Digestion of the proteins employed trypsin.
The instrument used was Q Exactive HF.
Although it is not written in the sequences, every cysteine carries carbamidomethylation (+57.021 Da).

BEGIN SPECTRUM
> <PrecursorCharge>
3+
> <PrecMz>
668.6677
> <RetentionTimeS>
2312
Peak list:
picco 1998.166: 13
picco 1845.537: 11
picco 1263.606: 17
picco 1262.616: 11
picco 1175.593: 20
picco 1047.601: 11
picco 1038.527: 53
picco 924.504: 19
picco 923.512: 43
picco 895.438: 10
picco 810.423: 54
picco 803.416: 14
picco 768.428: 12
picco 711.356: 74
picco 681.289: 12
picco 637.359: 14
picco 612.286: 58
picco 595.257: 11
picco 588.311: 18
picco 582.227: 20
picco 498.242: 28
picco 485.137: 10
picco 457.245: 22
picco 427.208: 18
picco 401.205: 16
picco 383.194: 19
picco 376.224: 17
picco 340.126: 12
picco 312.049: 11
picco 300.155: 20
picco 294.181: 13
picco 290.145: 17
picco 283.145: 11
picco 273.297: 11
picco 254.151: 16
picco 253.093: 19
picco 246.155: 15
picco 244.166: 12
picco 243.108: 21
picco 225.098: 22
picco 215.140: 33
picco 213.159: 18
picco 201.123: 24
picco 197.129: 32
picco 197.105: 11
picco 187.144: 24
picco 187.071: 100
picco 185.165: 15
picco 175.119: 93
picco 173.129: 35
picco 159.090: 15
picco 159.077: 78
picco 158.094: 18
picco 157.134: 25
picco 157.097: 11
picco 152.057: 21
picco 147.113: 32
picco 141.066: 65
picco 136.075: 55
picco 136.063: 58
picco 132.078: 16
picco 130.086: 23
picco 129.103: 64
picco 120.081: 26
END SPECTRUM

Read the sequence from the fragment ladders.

At charge 3+, a precursor m/z of 668.6677 gives a neutral mass of 2002.981 Da.

The y ions, taken from the C-terminus, build up from water plus a proton (19.018):
y1 175.119: +156.101 = R
y2 290.145: +115.026 = D
y3 427.208: +137.063 = H
y4 498.242: +71.034 = A
y5 612.286: +114.044 = N
y6 711.356: +99.070 = V
y7 810.423: +99.067 = V
y8 923.512: +113.089 = L/I
y9 1038.527: +115.015 = D
y10 1175.593: +137.066 = H
y11 1262.616: +87.023 = S
What remains between the final y ion and the whole peptide (MH+)? 741.37 = an unresolved gap

For the b series, read from the N-terminus and start from a proton (1.007):
b? 187.071: +186.064 = possibly W, or A + D, or E + G
b? 300.155: +113.084 = L/I
b? 401.205: +101.050 = T

b 401.205 plus y 1262.616 differs from the neutral mass plus two protons by 341.17 = an unresolved gap

Putting the steps together: <186.064>LT<341.17>SHDLVVNAHDR. This is not a full sequence. L is written for L/I.

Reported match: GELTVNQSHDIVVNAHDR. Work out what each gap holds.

- GE: calculated 186.064, observed 186.064
- VNQ: calculated 341.170, observed 341.17
Whole peptide: calculated 2002.982 Da, measured 2002.981.

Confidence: near certain, 99%
Fragment ions:
175.119 y1
290.145 y2
427.208 y3
498.242 y4
612.286 y5
711.356 y6
810.423 y7
923.512 y8
1038.527 y9
1175.593 y10
1262.616 y11
187.071 b2
300.155 b3
401.205 b4
158.094 y1-NH3
595.257 y5-NH3
383.194 b4-H2O
159.077 a2
173.129 int. TV-CO
185.165 int. IV-CO
187.144 int. LT-CO
197.105 int. SH-CO
197.129 int. LT-H2O
201.123 int. TV
213.159 int. IV
215.140 int. LT
225.098 int. SH
243.108 int. NQ
253.093 int. HD
340.126 int. SHD